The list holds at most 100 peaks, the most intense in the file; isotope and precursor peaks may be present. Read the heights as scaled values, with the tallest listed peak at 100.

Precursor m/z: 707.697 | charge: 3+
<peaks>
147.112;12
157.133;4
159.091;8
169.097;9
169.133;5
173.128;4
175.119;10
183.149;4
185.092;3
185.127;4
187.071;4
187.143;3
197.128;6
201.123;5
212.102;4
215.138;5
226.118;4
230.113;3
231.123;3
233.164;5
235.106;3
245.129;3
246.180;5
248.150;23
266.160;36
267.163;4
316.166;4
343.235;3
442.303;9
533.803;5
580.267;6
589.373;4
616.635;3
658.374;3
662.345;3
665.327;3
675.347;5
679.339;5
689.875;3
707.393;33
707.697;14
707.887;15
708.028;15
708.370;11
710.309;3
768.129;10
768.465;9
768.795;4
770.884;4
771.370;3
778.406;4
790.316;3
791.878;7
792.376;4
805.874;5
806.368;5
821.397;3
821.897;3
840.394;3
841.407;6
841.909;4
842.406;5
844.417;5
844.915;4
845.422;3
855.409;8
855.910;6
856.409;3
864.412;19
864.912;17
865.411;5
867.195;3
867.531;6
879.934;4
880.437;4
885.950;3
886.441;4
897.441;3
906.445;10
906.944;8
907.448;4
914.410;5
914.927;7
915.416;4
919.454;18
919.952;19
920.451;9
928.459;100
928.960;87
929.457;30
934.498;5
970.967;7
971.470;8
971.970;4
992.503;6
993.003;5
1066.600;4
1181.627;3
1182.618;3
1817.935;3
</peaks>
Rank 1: no confident match
Observed mass: 2120.069 Da

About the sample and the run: The study's record names Homo sapiens and Mus musculus. The proteins were cleaved with trypsin. Acquisition was done on Q Exactive.